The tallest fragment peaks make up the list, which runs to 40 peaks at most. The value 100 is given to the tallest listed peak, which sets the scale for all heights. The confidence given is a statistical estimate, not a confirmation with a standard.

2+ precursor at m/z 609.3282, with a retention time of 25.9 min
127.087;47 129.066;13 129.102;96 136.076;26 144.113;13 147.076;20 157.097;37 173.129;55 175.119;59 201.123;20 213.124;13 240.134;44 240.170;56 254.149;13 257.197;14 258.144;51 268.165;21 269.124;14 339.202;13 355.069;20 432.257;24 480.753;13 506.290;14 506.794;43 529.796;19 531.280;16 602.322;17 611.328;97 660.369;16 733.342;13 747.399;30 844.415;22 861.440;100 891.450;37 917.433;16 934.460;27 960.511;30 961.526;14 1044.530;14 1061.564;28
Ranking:
  GVTVNSLDREK 99%
Modifications: none
Formula: C50H88N16O19
Bond coverage: 6 of 10
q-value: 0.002
Source protein: H(+)-transporting two-sector ATPase (PTSG_05568, F2UBK7)
Residues: 113-123
Residues the ladder does not order: G1-V2, L7-D8, R9-K11
Interpreted peaks:
y3: 432.257
y5: 660.369
y6: 747.399
y7: 861.440
y8: 960.511
y8^2: 480.753
y9: 1061.564
y9^2: 531.280
b2: 157.097
b3: 258.144
y7-NH3: 844.415
y9-NH3: 1044.530
b3-H2O: 240.134
b4-H2O: 339.202
a2: 129.102
internal VT-CO: 173.129
internal VT: 201.123

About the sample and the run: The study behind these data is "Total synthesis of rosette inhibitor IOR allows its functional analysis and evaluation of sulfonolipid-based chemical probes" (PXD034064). Proteins were cut into peptides with trypsin.